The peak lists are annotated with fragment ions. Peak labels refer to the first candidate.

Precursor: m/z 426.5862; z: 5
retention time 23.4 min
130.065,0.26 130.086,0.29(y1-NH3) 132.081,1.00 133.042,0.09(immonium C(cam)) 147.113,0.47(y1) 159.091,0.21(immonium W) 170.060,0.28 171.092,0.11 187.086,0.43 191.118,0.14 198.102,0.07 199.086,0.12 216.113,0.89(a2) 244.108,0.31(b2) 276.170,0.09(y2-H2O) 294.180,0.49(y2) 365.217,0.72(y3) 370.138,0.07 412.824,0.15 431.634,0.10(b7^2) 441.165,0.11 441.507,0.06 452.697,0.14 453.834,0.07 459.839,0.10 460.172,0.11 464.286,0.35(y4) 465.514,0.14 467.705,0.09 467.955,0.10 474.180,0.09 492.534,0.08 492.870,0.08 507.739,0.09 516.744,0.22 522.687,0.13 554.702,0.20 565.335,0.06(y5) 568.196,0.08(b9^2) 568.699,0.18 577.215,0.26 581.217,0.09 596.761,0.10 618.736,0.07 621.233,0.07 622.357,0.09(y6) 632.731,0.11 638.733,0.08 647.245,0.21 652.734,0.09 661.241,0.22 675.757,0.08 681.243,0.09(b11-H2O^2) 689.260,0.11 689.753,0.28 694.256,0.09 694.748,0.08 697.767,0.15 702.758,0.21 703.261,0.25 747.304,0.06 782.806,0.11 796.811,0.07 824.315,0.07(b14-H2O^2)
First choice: GWGPHC(cam)EIC(cam)PFQGTVAFK with a calcium ion in place of two protons (+37.947 Da); the site is not settled [0.90]
Organism: Homo sapiens; Measured neutral mass: 2127.895 Da

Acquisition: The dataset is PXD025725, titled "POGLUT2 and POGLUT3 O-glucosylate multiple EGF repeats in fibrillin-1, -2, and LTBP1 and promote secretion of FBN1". Sampled organism(s): Homo sapiens. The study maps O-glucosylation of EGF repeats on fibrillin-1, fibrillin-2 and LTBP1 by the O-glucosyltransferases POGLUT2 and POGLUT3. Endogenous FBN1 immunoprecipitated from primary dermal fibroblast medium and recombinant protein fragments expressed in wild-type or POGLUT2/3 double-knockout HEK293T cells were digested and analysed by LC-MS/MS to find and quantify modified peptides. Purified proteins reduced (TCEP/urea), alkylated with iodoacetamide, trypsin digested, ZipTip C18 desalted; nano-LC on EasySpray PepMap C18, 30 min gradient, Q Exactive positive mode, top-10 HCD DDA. Sample details: strain: HEK293T; material: recombinant protein purified from conditioned medium; genotype: POGLUT2 and POGLUT3 double knockout; protein: FBN1 C-terminal fragment. The enzyme used for digestion was trypsin. Tandem mass spectra were obtained on Q Exactive by means of HCD fragmentation.